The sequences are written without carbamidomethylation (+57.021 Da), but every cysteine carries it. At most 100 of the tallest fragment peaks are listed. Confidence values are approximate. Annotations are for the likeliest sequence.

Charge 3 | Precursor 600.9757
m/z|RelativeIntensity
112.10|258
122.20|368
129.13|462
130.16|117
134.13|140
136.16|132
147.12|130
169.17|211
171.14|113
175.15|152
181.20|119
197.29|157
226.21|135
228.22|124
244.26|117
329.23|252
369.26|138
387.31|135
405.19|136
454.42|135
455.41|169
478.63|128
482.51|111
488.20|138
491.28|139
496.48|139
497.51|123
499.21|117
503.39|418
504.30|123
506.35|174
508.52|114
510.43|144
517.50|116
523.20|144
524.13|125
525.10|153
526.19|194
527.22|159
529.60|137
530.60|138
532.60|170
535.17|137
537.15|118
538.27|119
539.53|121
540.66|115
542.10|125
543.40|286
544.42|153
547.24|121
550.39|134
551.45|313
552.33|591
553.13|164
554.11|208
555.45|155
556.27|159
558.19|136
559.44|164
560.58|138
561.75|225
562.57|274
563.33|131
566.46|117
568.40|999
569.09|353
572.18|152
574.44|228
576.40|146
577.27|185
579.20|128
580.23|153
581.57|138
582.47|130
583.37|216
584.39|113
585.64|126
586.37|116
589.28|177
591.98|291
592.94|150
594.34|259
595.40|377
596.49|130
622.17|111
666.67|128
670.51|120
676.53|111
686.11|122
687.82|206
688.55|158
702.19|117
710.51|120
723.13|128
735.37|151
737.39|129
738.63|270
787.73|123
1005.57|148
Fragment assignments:
175.15  y1
329.23  y3
737.39  y6
787.73  y16^2
228.22  b2
523.20  b5
594.34  b6
589.28  b13^2
710.51  y7-H3PO4
568.40  precursor-H3PO4^3
Peptide: ARPPTAPGTSGALKS(ph)PGR (90%); or ARPPTAPGTS(ph)GALKSPGR (5%)
PTMs: phosphorylation on S15; Formula: C73H126N25O26P; Calculated monoisotopic mass: 1799.9043 Da; Mass error: +0.5 ppm; Bonds covered: 7 of 17; Source protein: Protein FAM217B (FAM217B, Q9NTX9); Position in protein: 206-223; Residues the ladder does not order: A1-R2, P3-T5, P7-A12, K14-S15, P16-G17

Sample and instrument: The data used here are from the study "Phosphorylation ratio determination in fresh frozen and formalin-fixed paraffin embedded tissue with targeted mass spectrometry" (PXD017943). Source organism: Homo sapiens. Experimental condition: material: formalin-fixed paraffin-embedded brain tissue; clinical group: normal brain. What were the spectra measured on? Orbitrap Fusion Lumos. Low-resolution MS/MS; allow 0.5 m/z on fragment masses.